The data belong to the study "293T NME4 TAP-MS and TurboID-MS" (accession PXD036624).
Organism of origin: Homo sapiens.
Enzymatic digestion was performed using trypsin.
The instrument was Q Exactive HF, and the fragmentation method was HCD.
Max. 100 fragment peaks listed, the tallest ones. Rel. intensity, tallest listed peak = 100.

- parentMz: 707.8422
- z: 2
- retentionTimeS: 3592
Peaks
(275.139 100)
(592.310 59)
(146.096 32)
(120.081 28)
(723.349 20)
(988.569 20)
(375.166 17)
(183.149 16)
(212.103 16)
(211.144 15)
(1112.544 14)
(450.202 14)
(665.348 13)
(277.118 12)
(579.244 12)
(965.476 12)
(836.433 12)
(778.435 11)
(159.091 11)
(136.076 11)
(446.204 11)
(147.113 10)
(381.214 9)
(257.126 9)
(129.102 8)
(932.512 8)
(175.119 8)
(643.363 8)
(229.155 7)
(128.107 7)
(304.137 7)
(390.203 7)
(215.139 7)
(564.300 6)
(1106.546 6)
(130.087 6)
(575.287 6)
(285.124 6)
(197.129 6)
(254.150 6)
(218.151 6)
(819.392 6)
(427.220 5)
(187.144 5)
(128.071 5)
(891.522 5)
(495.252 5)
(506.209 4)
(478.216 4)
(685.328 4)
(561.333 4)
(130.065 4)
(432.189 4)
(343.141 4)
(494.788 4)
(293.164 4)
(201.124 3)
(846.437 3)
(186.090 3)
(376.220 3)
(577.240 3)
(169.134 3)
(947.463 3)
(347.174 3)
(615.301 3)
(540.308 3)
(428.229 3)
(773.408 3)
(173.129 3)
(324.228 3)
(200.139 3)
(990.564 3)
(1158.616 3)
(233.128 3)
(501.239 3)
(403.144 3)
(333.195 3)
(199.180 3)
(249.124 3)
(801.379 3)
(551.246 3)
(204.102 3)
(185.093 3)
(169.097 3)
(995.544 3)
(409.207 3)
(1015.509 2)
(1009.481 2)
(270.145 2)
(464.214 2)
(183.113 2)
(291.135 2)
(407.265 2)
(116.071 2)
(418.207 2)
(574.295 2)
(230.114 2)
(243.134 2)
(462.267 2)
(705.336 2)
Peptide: (+26)-EFFEIMPNYAK - very likely
Calculated monoisotopic mass: 1413.6639 Da
Precursor error: +4.2 ppm
Bonds covered: 9 of 10
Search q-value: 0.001
Source protein: Propionyl-CoA carboxylase beta chain, mitochondrial (PCCB, P05166)
Protein positions: 328-338
Order taken from the database: E1-F2
Annotated peaks:
immonium F	120.081
a1	128.071
y1-H2O	129.102
y1-NH3	130.087
immonium Y	136.076
y1	147.113
y2-H2O	200.139
y2-NH3	201.124
internal-PN	212.103
internal-EI-CO	215.139
y2	218.151
internal-EI	243.134
internal-FE-CO	249.124
a2	275.139
internal-FE	277.118
b2-H2O	285.124
internal-MPN	343.141
internal-PNY	375.166
y3	381.214
internal-FEI	390.203
b3-H2O	432.189
internal-PNYA	446.204
b3	450.202
y4	495.252
internal-MPNY	506.209
a4	551.246
y5-NH3	575.287
b4	579.244
y5	592.310
y6	723.349
y7	836.433
y8-H2O	947.463
y8	965.476
y9	1112.544